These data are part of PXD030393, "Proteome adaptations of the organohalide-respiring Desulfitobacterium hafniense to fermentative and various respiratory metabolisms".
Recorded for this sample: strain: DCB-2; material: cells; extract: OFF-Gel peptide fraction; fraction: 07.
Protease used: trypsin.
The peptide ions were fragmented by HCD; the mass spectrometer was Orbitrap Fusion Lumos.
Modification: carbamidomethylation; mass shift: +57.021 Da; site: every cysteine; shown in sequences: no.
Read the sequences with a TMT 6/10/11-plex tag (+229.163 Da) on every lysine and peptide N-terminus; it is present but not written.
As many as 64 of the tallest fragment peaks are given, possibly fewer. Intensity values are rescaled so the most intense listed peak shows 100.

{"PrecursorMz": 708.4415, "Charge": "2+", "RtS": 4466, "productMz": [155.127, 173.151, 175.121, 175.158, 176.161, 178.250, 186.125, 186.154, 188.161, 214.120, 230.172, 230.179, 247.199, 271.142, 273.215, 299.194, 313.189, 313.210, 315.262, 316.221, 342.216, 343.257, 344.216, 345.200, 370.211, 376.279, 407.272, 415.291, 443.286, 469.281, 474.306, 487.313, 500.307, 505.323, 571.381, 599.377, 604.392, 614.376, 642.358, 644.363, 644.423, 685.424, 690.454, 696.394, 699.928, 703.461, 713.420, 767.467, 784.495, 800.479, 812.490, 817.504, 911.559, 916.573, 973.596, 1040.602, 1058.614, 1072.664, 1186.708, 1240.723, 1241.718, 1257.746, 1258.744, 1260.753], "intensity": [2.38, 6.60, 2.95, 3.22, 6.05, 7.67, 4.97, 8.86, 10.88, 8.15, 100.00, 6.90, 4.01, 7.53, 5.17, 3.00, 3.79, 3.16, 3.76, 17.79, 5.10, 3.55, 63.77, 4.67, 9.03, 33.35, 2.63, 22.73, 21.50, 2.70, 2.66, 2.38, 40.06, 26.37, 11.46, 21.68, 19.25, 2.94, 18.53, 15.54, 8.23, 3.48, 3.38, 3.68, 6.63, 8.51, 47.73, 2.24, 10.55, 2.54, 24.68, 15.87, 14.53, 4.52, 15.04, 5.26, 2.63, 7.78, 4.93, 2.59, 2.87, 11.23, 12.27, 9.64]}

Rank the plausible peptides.
NVGVNVVEK, 99%

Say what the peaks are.
whole tag at 230.172 | b1 at 344.216 | b5 at 713.420 | b3 at 500.307 | y1 at 376.279 | y2 at 505.323 | b6 at 812.490 | a2 at 415.291 | b4 at 599.377 | b2 at 443.286 | y3 at 604.392 | a1 at 316.221 | y5 at 817.504 | y7 at 973.596 | b7 at 911.559 | a4 at 571.381 | a6 at 784.495 | int. VGVN at 370.211 | y4 at 703.461 | int. VN at 214.120 | y8 at 1072.664 | int. GVN at 271.142 | p-17^2+ at 699.928 | b8 at 1040.602 | int. VN-28 at 186.125 | y6 at 916.573 | int. VNV at 313.189 | b5-17 at 696.394 | a5 at 685.424 | y5-17 at 800.479 | y2-18 at 487.313

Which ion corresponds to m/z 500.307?
At m/z 500.307: b3, corresponding to the first 3 residues (NVG), charge 1+.

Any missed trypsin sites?
The peptide contains none.

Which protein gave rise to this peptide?
DNA polymerase III subunit alpha (Dhaf_2410, B8FTK4), residues 834 to 842.

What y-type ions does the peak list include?
y1, y2, y3, y4, y5, y6, y7 and y8.